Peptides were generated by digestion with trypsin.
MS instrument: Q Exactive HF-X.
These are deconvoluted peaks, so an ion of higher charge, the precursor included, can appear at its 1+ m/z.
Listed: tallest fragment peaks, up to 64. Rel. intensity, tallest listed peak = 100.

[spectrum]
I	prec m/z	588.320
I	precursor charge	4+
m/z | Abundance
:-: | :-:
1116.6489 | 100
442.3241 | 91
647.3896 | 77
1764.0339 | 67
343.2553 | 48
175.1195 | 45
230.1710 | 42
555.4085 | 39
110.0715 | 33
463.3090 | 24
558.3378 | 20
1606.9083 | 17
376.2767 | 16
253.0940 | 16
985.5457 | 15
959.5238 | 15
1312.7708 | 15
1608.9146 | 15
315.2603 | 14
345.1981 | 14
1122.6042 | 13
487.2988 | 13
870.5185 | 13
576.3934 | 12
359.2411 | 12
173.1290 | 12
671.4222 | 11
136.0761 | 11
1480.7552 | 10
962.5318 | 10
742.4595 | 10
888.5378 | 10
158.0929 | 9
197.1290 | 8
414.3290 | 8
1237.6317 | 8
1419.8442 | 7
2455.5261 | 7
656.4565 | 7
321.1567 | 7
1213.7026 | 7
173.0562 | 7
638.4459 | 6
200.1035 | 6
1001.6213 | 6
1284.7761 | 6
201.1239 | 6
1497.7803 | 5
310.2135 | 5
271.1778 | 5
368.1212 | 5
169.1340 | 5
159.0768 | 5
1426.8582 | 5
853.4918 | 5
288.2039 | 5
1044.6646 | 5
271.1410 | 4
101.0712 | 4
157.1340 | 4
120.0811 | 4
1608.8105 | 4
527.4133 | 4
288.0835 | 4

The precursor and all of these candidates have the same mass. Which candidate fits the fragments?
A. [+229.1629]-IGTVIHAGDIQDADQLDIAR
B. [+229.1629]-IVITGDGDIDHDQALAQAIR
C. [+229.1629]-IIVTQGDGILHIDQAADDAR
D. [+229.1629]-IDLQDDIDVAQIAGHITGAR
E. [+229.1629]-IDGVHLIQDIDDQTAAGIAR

The answer is B. How many b and y ions does each candidate match? 3 for A, 17 for B, 4 for C, 2 for D and 5 for E.

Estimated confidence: very strong, 99%
Peak assignments: Imm-Q 101.07 | Imm-H 110.07 | y1-NH3 158.09 | int(TG) 159.08 | int(GD) 173.06 | y1 175.12 | int(QA) 200.10 | tag ion 230.17 | int(DH) 253.09 | int(AQA) 271.14 | y2-NH3 271.18 | int(DGD) 288.08 | y2 288.20 | a1 315.26 | b1 343.26 | y3 359.24 | int(DHD) 368.12 | a2 414.33 | b2 442.32 | y4 487.30 | a3 527.41 | b3 555.41 | y5 558.34 | b4-H2O 638.45 | b4 656.46 | y6 671.42 | y7 742.46 | y8-NH3 853.49 | y8 870.52 | y9 985.55 | y10 1122.60 | y11 1237.63 | b12 1480.76 | b13 1608.81